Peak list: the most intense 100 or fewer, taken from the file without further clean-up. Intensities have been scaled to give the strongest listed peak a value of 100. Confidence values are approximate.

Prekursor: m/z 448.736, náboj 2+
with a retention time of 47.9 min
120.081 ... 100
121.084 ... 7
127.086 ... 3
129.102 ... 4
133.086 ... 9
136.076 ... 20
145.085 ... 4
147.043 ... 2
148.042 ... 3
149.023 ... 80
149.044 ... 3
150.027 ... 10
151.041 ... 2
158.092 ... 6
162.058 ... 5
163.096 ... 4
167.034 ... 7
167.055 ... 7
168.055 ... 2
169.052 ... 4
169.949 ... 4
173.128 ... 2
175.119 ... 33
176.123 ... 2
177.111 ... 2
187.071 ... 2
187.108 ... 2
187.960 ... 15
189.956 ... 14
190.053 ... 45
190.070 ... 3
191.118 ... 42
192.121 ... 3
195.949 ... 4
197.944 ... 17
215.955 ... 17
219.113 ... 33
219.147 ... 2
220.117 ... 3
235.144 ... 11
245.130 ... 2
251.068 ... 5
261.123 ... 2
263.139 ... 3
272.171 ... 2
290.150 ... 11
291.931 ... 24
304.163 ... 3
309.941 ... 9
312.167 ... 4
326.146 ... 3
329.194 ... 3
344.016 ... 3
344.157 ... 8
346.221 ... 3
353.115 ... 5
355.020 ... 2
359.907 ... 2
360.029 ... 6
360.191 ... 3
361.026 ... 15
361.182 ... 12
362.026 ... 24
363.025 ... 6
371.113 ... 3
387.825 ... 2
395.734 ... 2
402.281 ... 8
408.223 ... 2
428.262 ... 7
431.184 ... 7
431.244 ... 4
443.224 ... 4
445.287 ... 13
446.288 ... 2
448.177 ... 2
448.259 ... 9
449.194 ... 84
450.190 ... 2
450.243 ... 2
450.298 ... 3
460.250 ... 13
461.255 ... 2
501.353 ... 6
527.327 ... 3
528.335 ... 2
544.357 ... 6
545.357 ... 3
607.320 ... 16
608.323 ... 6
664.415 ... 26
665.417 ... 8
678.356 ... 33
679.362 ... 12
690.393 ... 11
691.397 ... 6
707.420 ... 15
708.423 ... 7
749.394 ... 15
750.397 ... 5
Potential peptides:
- FAAFVGER, probability 0.99
Residues the ladder does not order: none
Explained peaks: y1 at 175.119, y2 at 304.163, y3 at 361.182, y4 at 460.250, y5 at 607.320, y6 at 678.356, y7 at 749.394, b2 at 219.113, b3 at 290.150, y1-17 at 158.092, y3-17 at 344.157, y4-17 at 443.224, a2 at 191.118, imm(F) at 120.081, imm(F) 13C at 121.084, y1 13C at 176.123, a2 13C at 192.121, b2 13C at 220.117, y4 13C at 461.255, y5 13C at 608.323, y6 13C at 679.362, y7 13C at 750.397

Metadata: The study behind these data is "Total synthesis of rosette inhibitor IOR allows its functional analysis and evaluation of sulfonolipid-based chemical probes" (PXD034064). For digestion, trypsin was used.